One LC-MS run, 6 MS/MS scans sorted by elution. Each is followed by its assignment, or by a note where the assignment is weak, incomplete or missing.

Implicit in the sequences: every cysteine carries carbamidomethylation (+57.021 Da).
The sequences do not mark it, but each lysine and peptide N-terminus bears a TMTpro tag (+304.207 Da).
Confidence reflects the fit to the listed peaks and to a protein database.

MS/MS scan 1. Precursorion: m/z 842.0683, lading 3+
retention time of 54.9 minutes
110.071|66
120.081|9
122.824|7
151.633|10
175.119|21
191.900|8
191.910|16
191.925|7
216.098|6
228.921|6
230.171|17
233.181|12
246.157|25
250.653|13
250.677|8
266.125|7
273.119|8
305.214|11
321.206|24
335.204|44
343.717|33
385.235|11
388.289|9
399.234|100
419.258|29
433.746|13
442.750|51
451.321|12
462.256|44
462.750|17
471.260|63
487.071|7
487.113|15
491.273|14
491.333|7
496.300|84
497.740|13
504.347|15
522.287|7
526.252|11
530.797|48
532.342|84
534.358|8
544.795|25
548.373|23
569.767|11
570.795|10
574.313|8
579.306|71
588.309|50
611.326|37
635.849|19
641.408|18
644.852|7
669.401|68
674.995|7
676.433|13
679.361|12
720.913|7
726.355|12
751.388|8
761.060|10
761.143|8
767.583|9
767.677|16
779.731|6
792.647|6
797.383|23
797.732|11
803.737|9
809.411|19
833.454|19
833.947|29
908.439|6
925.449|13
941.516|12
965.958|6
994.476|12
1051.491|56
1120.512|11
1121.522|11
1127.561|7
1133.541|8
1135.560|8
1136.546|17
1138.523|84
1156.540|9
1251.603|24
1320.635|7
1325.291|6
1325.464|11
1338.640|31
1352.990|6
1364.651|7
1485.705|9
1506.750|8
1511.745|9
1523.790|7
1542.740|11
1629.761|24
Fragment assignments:
110.07: imm(H)
120.08: imm(F)
175.12: y1
216.10: int QS
246.16: y2
266.13: int HQ
273.12: int QSG
305.21: intact tag
335.20: b3^2+
399.23: b4^2+
419.26: b1
433.75: b5-H2O^2+
442.75: b5^2+
462.26: b6-H2O^2+
462.75: b6-NH3^2+
471.26: b6^2+
496.30: y4
497.74: y9-H3PO4^2+
504.35: a2
526.25: y10-H3PO4^2+
532.34: b2
544.80: b7^2+
569.77: y11-H3PO4^2+
579.31: b8-H2O^2+
588.31: b8^2+
611.33: y5
635.85: b9-H2O^2+
641.41: a3
644.85: b9^2+
669.40: b3
679.36: b10-H2O^2+
726.36: y6
751.39: b12-H3PO4^2+
809.41: precursor-H3PO4^3+
925.45: y8
941.52: b6
965.96: b16-H3PO4^2+
994.48: y9-H3PO4
1051.49: y10-H3PO4
1138.52: y11-H3PO4
1251.60: y12-H3PO4
1338.64: y13-H3PO4
1485.71: y14-H3PO4
1542.74: y15-H3PO4
1629.76: y16-H3PO4
Proposed sequence: NLHQSGFSLSGS[Phospho]QADDHIAR
Estimated confidence: 99%
Mass error: +0.1 ppm
Matched intensity: 68%
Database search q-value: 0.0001
Species: Mus musculus

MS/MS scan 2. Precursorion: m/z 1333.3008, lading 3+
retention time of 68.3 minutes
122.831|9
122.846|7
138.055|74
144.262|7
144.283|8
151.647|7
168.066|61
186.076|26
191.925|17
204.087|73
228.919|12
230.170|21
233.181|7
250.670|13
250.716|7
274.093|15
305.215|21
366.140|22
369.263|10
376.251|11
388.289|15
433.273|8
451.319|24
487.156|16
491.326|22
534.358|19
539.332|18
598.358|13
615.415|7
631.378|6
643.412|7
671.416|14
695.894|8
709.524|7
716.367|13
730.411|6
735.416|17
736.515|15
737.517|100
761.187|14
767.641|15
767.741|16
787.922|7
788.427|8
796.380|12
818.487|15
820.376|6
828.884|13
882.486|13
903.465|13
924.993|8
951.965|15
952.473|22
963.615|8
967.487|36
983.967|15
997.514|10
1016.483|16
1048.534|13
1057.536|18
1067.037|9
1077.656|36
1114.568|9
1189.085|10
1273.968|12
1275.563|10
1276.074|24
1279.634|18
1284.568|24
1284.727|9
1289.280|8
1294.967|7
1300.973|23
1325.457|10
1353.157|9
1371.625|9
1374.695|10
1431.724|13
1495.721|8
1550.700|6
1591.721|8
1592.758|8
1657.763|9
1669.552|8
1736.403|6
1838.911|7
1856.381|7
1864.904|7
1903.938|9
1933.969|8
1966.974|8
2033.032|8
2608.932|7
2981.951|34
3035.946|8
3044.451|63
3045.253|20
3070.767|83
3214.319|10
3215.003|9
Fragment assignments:
305.22: intact tag
369.26: b1^2+
451.32: y1
534.36: y2-CH4SO
539.33: b4^2+
598.36: y2
631.38: b6^2+
671.42: y3-CH4SO
695.89: b7^2+
709.52: a1
730.41: b8-H3PO4^2+
735.42: y3
737.52: b1
787.92: b9-H3PO4^2+
788.43: b9-H3PO4^2+ 13C
818.49: y4-CH4SO
882.49: y4
951.97: b11^2+
952.47: b11^2+ 13C
963.62: b3
967.49: b12-H3PO4^2+
983.97: y14^2+
997.51: y5
1016.48: b12^2+
1077.66: b4
1374.70: y9-CH4SO
1431.72: y10-CH4SO
1495.72: y10
1933.97: b12-H3PO4
Proposed sequence: KPENPSES[Phospho]DTEEPTICGPTQDDFHM[Oxidation]K
Estimated confidence: 98%
Mass error: +5.6 ppm
Matched intensity: 31%
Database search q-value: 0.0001
Species: Mus musculus

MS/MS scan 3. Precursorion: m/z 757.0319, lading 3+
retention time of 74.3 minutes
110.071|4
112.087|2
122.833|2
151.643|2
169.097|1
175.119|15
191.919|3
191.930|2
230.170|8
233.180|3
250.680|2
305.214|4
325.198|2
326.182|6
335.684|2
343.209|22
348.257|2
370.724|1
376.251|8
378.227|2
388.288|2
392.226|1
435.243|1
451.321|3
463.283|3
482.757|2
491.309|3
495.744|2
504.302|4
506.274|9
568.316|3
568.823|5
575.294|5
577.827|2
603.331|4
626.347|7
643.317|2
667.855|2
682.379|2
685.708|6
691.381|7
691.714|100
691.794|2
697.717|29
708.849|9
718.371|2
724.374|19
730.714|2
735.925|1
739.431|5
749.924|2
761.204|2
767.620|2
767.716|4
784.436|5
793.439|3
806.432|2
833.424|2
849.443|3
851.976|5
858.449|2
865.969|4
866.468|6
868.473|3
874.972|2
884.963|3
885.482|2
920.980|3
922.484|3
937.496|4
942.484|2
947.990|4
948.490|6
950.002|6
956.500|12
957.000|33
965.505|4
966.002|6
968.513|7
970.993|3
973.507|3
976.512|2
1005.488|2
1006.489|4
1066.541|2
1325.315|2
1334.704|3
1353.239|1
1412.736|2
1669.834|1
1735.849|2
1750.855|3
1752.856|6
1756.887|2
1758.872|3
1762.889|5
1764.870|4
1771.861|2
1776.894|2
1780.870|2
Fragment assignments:
112.09: imm(R-NH3)
175.12: y1
305.21: intact tag
325.20: y3-H2O
326.18: y3-NH3
343.21: y3
348.26: a1
376.25: b1
463.28: b2
504.30: y6-H3PO4^2+
506.27: y4
568.82: y7-H3PO4^2+
575.29: y5-H3PO4
626.35: b3
724.37: precursor-H3PO4^3+
739.43: b4
749.92: b8-H3PO4^2+
833.42: b9-H3PO4^2+
868.47: b5
937.50: b6-H3PO4
1066.54: b7-H3PO4
Proposed sequence: ASYLES[Phospho]EKS[Phospho]YPAR
Estimated confidence: 99%
Mass error: +0.6 ppm
Matched intensity: 24%
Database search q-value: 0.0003
Species: Mus musculus

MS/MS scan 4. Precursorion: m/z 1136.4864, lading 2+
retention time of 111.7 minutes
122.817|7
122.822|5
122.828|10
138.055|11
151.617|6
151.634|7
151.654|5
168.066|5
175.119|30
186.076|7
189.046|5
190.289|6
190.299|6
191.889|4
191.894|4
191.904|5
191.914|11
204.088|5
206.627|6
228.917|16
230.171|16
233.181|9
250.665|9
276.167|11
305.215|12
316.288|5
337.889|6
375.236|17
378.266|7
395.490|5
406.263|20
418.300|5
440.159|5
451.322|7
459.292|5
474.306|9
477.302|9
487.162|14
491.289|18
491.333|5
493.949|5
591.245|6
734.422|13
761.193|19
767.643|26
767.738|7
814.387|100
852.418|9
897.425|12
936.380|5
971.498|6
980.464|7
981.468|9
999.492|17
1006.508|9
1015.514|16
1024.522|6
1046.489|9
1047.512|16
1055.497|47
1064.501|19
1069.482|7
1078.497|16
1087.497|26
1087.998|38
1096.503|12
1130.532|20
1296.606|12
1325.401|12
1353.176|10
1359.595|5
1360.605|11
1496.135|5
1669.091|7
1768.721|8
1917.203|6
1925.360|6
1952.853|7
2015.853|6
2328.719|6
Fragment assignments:
175.12: y1
276.17: y2
305.22: intact tag
375.24: y3
378.27: a1
406.26: b1
440.16: int PY[Phospho]V
459.29: b2-H2O
474.31: y4
477.30: b2
814.39: y6
852.42: b5
897.43: y7-H3PO4
971.50: a6
999.49: b6
1087.50: precursor-H3PO4^2+
1088.00: precursor-H3PO4^2+ 13C
1130.53: b7
1360.61: b9-H3PO4
1768.72: y14-H3PO4
Proposed sequence: TACTNFMM[Oxidation]T[Phospho]PY[Phospho]VVTR
Estimated confidence: 90%
Runners-up: TACTNFM[Oxidation]MT[Phospho]PY[Phospho]VVTR, 5%
Localization is not certain.
Mass error: +3.6 ppm
Matched intensity: 40%
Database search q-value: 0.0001
Species: Mus musculus

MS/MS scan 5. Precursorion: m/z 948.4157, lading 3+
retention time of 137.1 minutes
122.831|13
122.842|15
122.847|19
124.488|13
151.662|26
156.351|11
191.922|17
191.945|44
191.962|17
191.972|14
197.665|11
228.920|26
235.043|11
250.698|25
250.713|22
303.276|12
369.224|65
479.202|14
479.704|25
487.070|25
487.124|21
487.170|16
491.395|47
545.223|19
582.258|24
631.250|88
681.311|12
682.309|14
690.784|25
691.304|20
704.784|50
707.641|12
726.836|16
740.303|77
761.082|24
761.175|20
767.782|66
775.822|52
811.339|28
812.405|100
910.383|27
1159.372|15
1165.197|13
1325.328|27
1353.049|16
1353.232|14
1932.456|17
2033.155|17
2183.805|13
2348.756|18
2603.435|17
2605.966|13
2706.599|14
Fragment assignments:
369.22: y3
479.70: b5^2+
545.22: b6^2+
582.26: b8-H3PO4^2+
631.25: b8^2+
704.78: b9^2+
726.84: b11-H3PO4^2+
740.30: b10^2+
775.82: b11^2+
811.34: b12^2+
812.41: y8-H3PO4
910.38: y8
Proposed sequence: S[Phospho]HSFDMGDFAAAAAAVPGGYS[Phospho]PPR
Estimated confidence: 50%
Runners-up: SHS[Phospho]FDMGDFAAAAAAVPGGYS[Phospho]PPR, 40%
Localization is not certain.
Species: Mus musculus

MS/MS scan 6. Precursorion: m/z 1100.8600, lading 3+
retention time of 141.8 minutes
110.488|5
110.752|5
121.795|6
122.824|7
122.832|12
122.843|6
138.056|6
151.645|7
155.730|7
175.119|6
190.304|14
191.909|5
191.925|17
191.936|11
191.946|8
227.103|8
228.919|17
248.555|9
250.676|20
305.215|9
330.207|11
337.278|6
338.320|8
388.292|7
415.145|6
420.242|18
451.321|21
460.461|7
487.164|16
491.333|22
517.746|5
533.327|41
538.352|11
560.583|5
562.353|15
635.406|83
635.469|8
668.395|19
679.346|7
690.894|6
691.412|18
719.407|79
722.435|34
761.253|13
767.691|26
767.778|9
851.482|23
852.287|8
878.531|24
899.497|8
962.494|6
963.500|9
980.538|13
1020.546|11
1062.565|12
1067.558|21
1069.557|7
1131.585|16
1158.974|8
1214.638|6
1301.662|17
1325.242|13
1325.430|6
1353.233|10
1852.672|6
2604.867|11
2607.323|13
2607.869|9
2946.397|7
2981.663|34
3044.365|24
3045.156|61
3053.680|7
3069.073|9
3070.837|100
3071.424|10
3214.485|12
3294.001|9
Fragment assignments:
305.22: intact tag
420.24: b1
451.32: y1
533.33: b2
538.35: y2
635.41: y3
691.41: a3
719.41: b3
722.44: y4
851.48: y5
899.50: b5-CH4SO
963.50: b5
1062.57: b6
1067.56: y7
1131.59: b7-H3PO4
1301.66: y9
Proposed sequence: DLWPM[Oxidation]VS[Phospho]PEDTQSLSFSEESPSK
Estimated confidence: 98%
Mass error: +4.2 ppm
Matched intensity: 34%
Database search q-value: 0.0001
Species: Mus musculus

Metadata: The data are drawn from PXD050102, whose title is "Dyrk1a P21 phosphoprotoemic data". Organism(s): Mus musculus. Recorded for this sample: material: whole brain; time: postnatal day 21; extract: phosphopeptide immunoaffinity enrichment. Peptides were produced with trypsin as the protease. Fragmentation: HCD; instrument: Orbitrap Fusion.